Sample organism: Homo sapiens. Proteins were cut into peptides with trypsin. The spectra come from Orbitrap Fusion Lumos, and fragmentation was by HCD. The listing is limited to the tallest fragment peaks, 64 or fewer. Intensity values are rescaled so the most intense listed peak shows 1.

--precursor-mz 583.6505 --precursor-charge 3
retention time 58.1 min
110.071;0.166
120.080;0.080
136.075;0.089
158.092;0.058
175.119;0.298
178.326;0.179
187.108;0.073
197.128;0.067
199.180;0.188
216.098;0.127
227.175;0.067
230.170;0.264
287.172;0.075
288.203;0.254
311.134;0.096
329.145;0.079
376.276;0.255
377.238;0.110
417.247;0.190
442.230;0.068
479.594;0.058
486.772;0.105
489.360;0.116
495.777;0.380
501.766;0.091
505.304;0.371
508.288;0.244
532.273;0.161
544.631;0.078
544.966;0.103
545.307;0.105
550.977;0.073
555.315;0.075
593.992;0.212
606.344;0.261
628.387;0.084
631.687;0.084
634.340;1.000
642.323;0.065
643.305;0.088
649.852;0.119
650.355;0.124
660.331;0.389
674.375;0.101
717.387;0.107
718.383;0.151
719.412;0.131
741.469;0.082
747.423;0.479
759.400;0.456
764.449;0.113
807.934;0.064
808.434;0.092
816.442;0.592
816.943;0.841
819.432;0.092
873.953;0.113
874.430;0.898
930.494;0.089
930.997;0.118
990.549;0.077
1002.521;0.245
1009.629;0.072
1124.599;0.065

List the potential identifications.
FQELK[+229.1629]DVQDELR
Confidence: 99%
Next best: none found

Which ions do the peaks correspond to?
120.08 -> F immonium; 158.09 -> y1-NH3; 175.12 -> y1; 230.17 -> intact tag; 288.20 -> y2; 417.25 -> y3; 486.77 -> b6-H2O++; 495.78 -> b6++; 532.27 -> y4; 545.31 -> b7++; 642.32 -> y5-H2O; 643.31 -> y5-NH3; 660.33 -> y5; 759.40 -> y6; 874.43 -> y7; 990.55 -> b6

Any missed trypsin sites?
1, C-terminal to K5.